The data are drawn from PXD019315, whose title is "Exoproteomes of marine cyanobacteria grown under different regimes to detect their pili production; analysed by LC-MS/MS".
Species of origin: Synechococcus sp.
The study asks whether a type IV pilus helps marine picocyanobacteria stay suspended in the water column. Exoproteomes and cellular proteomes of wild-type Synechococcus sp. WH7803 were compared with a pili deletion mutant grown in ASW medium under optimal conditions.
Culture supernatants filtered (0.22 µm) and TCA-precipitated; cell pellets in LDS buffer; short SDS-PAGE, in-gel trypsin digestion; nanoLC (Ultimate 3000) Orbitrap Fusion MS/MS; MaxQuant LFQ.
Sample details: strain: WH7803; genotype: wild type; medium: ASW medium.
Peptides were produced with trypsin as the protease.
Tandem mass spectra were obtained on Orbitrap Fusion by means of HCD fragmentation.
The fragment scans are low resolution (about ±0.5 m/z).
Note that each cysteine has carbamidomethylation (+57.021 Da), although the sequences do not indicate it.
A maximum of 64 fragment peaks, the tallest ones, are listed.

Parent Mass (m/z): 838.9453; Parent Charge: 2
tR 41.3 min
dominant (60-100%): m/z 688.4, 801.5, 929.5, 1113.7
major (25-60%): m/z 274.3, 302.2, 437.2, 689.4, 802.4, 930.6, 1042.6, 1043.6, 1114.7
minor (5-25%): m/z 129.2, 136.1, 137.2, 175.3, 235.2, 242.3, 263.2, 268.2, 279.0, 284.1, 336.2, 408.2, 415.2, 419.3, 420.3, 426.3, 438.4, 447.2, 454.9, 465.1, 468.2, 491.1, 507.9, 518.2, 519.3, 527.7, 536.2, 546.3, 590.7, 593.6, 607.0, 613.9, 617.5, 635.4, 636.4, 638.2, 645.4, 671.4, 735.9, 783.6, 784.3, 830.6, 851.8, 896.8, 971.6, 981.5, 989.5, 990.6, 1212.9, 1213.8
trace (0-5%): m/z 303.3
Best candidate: EGDYVALKLPSTEVR
Probability: 99%
Formula: C74H121N19O25
Calculated mass: 1675.8781 Da
Bonds covered: 9 of 14
Protein: Large ribosomal subunit protein uL2 (rplB, A0A2P7EI80)
Position in protein: 168-182
Precursor neutral mass: 1675.876 Da
Fragment assignments: y1 175.3, y2 274.3, y6 688.4, y7 801.5, y8 929.5, y9 1042.6, y10 1113.7, y11 1212.9, y11++ 607.0, b3 302.2, b4 465.1, b6 635.4, b9 989.5, y6-NH3 671.4, y7-H2O 783.6, b3-H2O 284.1, b4-H2O 447.2, b5-H2O 546.3, b6-H2O 617.5, b9-H2O 971.6, a4 437.2, a5 536.2, immonium Y 136.1, y6 isotope 689.4, y7 isotope 802.4, y8 isotope 930.6, y9 isotope 1043.6, y10 isotope 1114.7, y11 isotope 1213.8